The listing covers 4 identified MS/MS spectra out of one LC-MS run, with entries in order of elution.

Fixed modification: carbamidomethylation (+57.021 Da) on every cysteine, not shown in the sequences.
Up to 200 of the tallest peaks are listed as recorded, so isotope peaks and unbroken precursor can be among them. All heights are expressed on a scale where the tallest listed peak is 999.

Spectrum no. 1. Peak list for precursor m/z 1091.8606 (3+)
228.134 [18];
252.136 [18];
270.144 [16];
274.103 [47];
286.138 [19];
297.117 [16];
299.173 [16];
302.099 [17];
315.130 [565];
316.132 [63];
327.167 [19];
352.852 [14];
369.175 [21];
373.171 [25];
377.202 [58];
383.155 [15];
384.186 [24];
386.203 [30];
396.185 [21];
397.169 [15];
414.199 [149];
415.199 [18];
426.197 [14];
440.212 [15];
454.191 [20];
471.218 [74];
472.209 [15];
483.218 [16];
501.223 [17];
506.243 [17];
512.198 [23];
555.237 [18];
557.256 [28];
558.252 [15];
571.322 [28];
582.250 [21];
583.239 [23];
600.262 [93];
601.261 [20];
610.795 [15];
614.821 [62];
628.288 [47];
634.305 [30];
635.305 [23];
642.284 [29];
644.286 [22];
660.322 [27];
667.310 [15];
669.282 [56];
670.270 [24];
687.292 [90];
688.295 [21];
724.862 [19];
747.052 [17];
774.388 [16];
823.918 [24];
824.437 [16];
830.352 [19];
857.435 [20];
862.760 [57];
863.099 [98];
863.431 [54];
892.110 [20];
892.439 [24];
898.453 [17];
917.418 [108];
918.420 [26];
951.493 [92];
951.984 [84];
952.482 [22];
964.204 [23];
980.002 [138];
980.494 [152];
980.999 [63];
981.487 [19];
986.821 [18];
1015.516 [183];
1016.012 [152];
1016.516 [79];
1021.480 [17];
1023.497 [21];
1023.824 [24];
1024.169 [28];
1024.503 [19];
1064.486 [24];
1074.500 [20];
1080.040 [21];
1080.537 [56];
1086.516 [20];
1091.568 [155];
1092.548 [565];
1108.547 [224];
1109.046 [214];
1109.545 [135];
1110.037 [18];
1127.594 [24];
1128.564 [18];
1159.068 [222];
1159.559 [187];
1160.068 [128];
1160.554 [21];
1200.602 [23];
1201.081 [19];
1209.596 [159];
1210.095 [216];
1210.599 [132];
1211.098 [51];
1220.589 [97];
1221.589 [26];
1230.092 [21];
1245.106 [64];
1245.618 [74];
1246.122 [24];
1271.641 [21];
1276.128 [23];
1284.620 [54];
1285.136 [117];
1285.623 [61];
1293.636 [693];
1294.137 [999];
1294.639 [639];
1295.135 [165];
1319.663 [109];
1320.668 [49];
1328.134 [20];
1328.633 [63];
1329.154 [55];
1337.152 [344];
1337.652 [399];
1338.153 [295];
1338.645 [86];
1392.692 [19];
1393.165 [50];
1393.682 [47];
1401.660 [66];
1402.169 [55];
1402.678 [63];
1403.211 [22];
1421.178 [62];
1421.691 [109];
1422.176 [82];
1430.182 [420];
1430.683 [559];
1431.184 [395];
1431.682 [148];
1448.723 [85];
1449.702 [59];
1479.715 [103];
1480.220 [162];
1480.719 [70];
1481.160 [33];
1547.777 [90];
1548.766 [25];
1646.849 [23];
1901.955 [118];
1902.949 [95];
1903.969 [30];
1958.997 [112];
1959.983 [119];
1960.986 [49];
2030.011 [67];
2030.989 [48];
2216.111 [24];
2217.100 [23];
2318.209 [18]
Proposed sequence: DAQVGESPATTGEAGPGTVVEVRFPGEQETEK selected as M+1
Reliability: confident, 99%
Modified residues: none
Share of listed intensity explained: 78%
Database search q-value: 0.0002
Precursor neutral mass: 3272.560 Da (M+1 peak)
Matched peaks: 228.134 (internal QV), 252.136 (internal PAT-18), 270.144 (internal PAT), 274.103 (internal GES), 286.138 (internal VGE), 297.117 (b3-18), 299.173 (internal AQV), 315.130 (b3), 316.132 (b3 13C), 373.171 (y6-18^2+), 377.202 (y3), 386.203 (a4), 396.185 (b4-18), 397.169 (b4-17), 414.199 (b4), 415.199 (b4 13C), 454.191 (b5-17), 471.218 (b5), 506.243 (y4), 557.256 (internal PATTGE), 582.250 (b6-18), 583.239 (b6-17), 600.262 (b6), 601.261 (b6 13C), 610.795 (y10^2+), 634.305 (y5), 635.305 (y5 13C), 660.322 (y11^2+), 669.282 (b7-18), 670.270 (b7-17), 687.292 (b7), 688.295 (b7 13C), 724.862 (y12^2+), 774.388 (y13^2+), 823.918 (y14^2+), 917.418 (y8), 918.420 (y8 13C), 951.493 (y17^2+), 980.002 (y18^2+), 986.821 (y29^3+), 1015.516 (y19^2+), 1016.012 (y19^2+ 13C), 1016.516 (y19^2+ 13C2), 1064.486 (y9), 1080.040 (y20^2+), 1080.537 (y20^2+ 13C), 1108.547 (y21^2+), 1109.046 (y21^2+ 13C), 1109.545 (y21^2+ 13C2), 1110.037 (y21^2+ 13C3), 1159.068 (y22^2+), 1200.602 (y23-18^2+), 1201.081 (y23-17^2+), 1209.596 (y23^2+), 1210.095 (y23^2+ 13C), 1210.599 (y23^2+ 13C2), 1211.098 (y23^2+ 13C3), 1220.589 (y10), 1221.589 (y10 13C), 1245.106 (y24^2+), 1245.618 (y24^2+ 13C), 1246.122 (y24^2+ 13C2), 1284.620 (y25-18^2+), 1285.136 (y25-17^2+), 1293.636 (y25^2+), 1294.137 (y25^2+ 13C), 1294.639 (y25^2+ 13C2), 1295.135 (y25^2+ 13C3), 1319.663 (y11), 1320.668 (y11 13C), 1328.134 (y26-18^2+), 1328.633 (y26-17^2+), 1337.152 (y26^2+), 1337.652 (y26^2+ 13C), 1338.153 (y26^2+ 13C2), 1338.645 (y26^2+ 13C3), 1392.692 (y27-18^2+), 1393.165 (y27-17^2+), 1401.660 (y27^2+), 1402.169 (y27^2+ 13C), 1402.678 (y27^2+ 13C2), 1421.178 (y28-18^2+), 1421.691 (y28-18^2+ 13C), 1430.182 (y28^2+), 1430.683 (y28^2+ 13C), 1431.184 (y28^2+ 13C2), 1431.682 (y28^2+ 13C3), 1448.723 (y12), 1479.715 (y29^2+), 1480.220 (y29^2+ 13C), 1480.719 (y29^2+ 13C2), 1547.777 (y13), 1646.849 (y14), 1901.955 (y17), 1902.949 (y17 13C), 1958.997 (y18), 2030.011 (y19), 2216.111 (y21), 2217.100 (y21 13C)

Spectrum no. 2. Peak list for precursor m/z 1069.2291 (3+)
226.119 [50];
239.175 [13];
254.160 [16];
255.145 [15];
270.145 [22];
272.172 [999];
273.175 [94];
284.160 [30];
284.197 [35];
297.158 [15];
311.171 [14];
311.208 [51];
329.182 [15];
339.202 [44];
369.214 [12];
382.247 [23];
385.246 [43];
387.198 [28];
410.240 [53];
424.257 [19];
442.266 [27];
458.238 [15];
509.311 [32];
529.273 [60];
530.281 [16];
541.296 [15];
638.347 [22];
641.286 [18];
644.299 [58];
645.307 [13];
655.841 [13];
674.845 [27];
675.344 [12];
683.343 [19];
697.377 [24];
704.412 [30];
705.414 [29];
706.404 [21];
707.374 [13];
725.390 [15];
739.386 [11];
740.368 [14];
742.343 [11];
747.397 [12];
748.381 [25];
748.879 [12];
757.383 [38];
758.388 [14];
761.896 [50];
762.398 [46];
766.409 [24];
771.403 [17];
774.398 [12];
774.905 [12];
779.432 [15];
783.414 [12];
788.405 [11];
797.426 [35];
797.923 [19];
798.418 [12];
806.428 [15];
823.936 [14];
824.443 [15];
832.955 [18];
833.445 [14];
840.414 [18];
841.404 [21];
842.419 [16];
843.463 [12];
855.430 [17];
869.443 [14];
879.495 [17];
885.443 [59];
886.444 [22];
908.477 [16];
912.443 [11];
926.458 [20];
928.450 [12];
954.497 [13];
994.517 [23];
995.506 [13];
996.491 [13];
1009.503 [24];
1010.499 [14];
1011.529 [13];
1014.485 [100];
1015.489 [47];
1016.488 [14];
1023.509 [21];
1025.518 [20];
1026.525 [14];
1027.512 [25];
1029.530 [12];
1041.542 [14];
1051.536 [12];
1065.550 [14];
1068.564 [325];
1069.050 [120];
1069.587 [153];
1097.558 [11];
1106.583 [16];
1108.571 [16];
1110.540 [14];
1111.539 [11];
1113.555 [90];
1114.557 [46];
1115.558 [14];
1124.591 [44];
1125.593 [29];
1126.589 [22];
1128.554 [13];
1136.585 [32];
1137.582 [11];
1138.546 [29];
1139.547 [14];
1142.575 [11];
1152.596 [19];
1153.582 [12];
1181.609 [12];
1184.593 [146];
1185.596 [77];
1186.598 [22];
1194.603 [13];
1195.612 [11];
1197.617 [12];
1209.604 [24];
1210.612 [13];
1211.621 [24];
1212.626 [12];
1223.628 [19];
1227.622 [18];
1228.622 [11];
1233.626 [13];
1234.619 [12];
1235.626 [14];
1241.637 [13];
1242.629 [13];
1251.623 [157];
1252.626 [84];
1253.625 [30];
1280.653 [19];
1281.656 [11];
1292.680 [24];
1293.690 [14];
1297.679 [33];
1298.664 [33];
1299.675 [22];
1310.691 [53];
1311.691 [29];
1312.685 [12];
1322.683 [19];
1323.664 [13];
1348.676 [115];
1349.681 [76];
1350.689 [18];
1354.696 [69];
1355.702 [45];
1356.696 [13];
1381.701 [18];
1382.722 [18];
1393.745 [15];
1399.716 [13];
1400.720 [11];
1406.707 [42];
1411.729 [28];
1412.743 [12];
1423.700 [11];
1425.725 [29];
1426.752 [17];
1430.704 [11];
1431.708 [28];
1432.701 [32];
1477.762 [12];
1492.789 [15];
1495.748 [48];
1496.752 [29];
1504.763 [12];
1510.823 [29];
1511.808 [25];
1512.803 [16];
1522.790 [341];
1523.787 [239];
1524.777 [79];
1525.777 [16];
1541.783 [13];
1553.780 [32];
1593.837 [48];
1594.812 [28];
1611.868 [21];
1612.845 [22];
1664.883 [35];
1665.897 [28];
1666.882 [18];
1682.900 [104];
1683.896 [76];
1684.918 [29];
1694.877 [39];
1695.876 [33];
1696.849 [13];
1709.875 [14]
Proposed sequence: GLLTGPDADGKVSVTVTAPAGIAVEQLDAADPR selected as M+1
Reliability: confident, 99%
Modified residues: none
Share of listed intensity explained: 61%
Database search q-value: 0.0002
Precursor neutral mass: 3204.665 Da (M+1 peak)
Matched peaks: 226.119 (internal PAG), 254.160 (y2-18), 255.145 (y2-17), 270.145 (internal TAP), 272.172 (y2), 273.175 (y2 13C), 284.197 (b3), 297.158 (internal APAG), 339.202 (internal PAGI), 369.214 (internal LTGP), 385.246 (b4), 387.198 (y3), 410.240 (internal PAGIA), 424.257 (b5-18), 442.266 (b5), 458.238 (y4), 509.311 (internal PAGIAV), 529.273 (y5), 530.281 (y5 13C), 644.299 (y6), 645.307 (y6 13C), 655.841 (b14^2+), 697.377 (b15-18^2+), 707.374 (b8-18), 725.390 (b8), 739.386 (y7-18), 740.368 (y7-17), 747.397 (b16-17^2+), 757.383 (y7), 758.388 (y7 13C), 761.896 (y15^2+), 762.398 (y15^2+ 13C), 788.405 (y16-18^2+), 797.426 (y16^2+), 797.923 (y16^2+ 13C), 798.418 (y16^2+ 13C2), 806.428 (b17^2+), 832.955 (b18-18^2+), 833.445 (b18-17^2+), 840.414 (b9), 885.443 (y8), 886.444 (y8 13C), 954.497 (b21^2+), 996.491 (y9-18), 1014.485 (y9), 1015.489 (y9 13C), 1016.488 (y9 13C2), 1025.518 (b11), 1026.525 (b11 13C), 1106.583 (b12-18), 1113.555 (y10), 1114.557 (y10 13C), 1115.558 (y10 13C2), 1124.591 (b12), 1125.593 (b12 13C), 1126.589 (b12 13C2), 1184.593 (y11), 1185.596 (y11 13C), 1186.598 (y11 13C2), 1194.603 (b13-17), 1195.612 (b13-17 13C), 1211.621 (b13), 1212.626 (b13 13C), 1280.653 (y12-17), 1281.656 (y12-17 13C), 1292.680 (b14-18), 1293.690 (b14-18 13C), 1297.679 (y12), 1310.691 (b14), 1311.691 (b14 13C), 1312.685 (b14 13C2), 1354.696 (y13), 1355.702 (y13 13C), 1356.696 (y13 13C2), 1393.745 (b15-18), 1411.729 (b15), 1412.743 (b15 13C), 1425.725 (y14), 1492.789 (b16-18), 1504.763 (y15-18), 1510.823 (b16), 1522.790 (y15), 1523.787 (y15 13C), 1524.777 (y15 13C2), 1525.777 (y15 13C3), 1593.837 (y16), 1594.812 (b17-17), 1611.868 (b17), 1664.883 (b18-18), 1665.897 (b18-18 13C), 1682.900 (b18), 1683.896 (b18 13C), 1694.877 (y17), 1695.876 (y17 13C)

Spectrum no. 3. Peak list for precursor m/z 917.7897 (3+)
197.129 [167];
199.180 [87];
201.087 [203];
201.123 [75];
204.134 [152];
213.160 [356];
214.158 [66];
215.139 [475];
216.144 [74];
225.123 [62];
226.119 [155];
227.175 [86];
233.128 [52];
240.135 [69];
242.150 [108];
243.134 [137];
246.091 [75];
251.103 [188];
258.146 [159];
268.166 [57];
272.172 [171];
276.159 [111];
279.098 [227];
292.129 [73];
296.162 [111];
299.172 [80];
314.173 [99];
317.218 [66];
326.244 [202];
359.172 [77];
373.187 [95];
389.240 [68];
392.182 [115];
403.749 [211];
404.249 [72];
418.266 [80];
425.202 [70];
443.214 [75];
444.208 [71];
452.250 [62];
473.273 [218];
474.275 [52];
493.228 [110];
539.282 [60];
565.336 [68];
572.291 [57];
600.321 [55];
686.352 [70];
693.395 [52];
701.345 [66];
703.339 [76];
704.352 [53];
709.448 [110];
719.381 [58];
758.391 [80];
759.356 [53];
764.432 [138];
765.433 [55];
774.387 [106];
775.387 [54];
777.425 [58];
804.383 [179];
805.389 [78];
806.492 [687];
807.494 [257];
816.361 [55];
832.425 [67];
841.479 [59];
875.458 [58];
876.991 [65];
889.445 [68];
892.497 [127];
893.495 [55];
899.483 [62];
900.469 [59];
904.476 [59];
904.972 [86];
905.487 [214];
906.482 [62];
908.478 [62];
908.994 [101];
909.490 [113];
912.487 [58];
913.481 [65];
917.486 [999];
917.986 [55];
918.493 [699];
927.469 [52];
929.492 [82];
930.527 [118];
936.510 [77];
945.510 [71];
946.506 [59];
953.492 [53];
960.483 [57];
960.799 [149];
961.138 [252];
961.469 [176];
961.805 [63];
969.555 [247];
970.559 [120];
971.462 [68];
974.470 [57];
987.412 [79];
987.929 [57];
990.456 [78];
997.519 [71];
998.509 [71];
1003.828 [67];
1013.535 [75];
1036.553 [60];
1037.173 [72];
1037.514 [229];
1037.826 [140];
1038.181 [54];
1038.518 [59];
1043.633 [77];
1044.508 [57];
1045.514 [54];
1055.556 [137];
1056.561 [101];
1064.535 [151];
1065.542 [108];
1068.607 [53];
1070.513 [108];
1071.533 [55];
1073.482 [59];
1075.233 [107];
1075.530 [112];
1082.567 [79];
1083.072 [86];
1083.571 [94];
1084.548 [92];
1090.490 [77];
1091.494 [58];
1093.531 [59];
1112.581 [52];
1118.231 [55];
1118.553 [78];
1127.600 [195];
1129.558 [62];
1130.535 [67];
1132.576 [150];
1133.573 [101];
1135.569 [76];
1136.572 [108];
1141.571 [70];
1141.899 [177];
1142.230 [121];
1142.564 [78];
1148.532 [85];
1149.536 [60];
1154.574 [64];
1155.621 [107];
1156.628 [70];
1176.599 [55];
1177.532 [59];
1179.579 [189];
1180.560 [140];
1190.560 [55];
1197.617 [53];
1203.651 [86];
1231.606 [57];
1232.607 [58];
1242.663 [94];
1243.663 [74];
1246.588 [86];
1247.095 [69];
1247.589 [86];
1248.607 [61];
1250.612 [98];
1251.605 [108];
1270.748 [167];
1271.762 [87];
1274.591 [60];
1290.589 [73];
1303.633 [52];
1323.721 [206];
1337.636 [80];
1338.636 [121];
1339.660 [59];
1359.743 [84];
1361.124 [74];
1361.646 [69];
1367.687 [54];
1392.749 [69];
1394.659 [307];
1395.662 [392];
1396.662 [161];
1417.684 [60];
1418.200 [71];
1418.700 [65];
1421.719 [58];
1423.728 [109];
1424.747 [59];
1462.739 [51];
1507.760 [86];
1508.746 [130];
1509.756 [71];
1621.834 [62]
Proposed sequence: VVQSGQGADEVFAGYSWYPPLAGVPR selected as M+1
Reliability: probable, 90%
Modified residues: none
Share of listed intensity explained: 12%
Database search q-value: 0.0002
Precursor neutral mass: 2750.347 Da (M+1 peak)
Matched peaks: 272.172 (y2), 403.749 (y8^2+), 404.249 (y8^2+ 13C), 709.448 (y7), 758.391 (y14-18^2+), 806.492 (y8), 807.494 (y8 13C), 832.425 (y15-17^2+), 969.555 (y9), 970.559 (y9 13C), 971.462 (b10), 1070.513 (b11), 1155.621 (y10), 1156.628 (y10 13C), 1242.663 (y11), 1243.663 (y11 13C), 1462.739 (y13)

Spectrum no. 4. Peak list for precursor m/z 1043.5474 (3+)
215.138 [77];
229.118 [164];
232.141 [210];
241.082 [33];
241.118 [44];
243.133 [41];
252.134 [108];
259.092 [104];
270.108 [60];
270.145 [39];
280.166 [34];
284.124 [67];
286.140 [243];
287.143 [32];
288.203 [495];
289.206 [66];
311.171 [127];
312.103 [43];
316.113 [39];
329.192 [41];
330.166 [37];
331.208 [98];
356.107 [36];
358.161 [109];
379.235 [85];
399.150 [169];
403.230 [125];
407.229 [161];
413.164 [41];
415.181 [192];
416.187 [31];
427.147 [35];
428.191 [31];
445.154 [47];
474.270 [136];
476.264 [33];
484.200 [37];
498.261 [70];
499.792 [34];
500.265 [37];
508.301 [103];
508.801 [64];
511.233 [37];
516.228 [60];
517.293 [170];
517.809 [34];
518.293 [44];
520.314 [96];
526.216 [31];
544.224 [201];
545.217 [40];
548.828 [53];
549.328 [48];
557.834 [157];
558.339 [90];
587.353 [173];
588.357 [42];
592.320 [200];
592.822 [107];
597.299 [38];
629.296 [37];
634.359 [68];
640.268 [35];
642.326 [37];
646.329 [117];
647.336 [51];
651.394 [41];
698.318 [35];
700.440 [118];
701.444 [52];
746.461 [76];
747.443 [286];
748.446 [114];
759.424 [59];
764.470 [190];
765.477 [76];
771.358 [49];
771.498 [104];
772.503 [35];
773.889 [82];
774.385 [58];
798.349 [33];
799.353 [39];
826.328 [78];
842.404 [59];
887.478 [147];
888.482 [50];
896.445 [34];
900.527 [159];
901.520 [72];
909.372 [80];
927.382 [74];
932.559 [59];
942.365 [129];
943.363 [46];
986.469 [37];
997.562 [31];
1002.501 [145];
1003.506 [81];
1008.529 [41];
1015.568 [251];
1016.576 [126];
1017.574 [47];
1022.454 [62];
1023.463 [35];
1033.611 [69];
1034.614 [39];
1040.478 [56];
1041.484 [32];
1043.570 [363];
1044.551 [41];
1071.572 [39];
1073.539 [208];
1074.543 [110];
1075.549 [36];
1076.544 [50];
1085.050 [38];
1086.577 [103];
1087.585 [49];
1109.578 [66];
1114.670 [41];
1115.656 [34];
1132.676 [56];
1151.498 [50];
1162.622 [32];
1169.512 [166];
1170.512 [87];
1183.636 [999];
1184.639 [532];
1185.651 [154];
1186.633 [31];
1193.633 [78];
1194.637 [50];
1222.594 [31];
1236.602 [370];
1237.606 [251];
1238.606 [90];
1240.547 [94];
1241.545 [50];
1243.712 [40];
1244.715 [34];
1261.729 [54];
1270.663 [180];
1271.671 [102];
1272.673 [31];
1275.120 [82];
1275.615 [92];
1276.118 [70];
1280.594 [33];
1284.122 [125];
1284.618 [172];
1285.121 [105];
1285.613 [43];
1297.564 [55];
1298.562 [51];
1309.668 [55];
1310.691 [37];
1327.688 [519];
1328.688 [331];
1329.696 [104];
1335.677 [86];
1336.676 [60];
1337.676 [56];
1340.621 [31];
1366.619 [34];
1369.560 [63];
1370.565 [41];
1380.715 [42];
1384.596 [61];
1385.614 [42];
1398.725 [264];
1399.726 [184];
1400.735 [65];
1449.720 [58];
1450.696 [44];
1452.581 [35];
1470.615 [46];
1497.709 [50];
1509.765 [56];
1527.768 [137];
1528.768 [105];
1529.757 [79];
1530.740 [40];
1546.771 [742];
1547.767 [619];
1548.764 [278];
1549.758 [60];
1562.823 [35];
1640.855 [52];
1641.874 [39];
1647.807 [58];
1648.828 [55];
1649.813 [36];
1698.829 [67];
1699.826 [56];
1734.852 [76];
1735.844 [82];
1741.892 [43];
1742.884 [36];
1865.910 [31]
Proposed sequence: QPVVLNLPATVEMSTPNVYADQIEWVGR selected as M+2
Reliability: probable, 90%
Modified residues: none
Share of listed intensity explained: 35%
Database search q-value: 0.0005
Precursor neutral mass: 3127.620 Da (M+2 peak)
Matched peaks: 232.141 (y2), 252.134 (internal PAT-18), 270.145 (internal PAT), 286.140 (internal STP), 287.143 (internal STP 13C), 311.171 (internal PNV), 330.166 (internal TVE), 331.208 (y3), 407.229 (b4-17), 498.261 (internal PATVE), 500.265 (y4-17), 517.293 (y4), 518.293 (y4 13C), 520.314 (b5-17), 629.296 (y5-17), 634.359 (b6-17), 646.329 (y5), 647.336 (y5 13C), 651.394 (b6), 746.461 (b7-18), 747.443 (b7-17), 748.446 (b7-17 13C), 759.424 (y6), 764.470 (b7), 765.477 (b7 13C), 773.889 (y13^2+), 774.385 (y13^2+ 13C), 887.478 (y7), 888.482 (y7 13C), 932.559 (b9), 1002.501 (y8), 1003.506 (y8 13C), 1033.611 (b10), 1034.614 (b10 13C), 1073.539 (y9), 1074.543 (y9 13C), 1075.549 (y9 13C2), 1114.670 (b11-18), 1115.656 (b11-17), 1132.676 (b11), 1236.602 (y10), 1237.606 (y10 13C), 1238.606 (y10 13C2), 1243.712 (b12-18), 1244.715 (b12-18 13C), 1261.729 (b12), 1335.677 (y11), 1336.676 (y11 13C), 1337.676 (y11 13C2), 1449.720 (y12), 1546.771 (y13), 1547.767 (y13 13C), 1548.764 (y13 13C2), 1549.758 (y13 13C3), 1562.823 (b15-18), 1647.807 (y14), 1734.852 (y15), 1735.844 (y15 13C), 1865.910 (y16)

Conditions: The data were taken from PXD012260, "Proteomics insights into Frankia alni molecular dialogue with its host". The biological source of the sample is Frankia alni ACN14a. Conditions of this sample: strain: ACN14a. The protein sample was treated with trypsin for digestion. The peptides were measured on Q Exactive.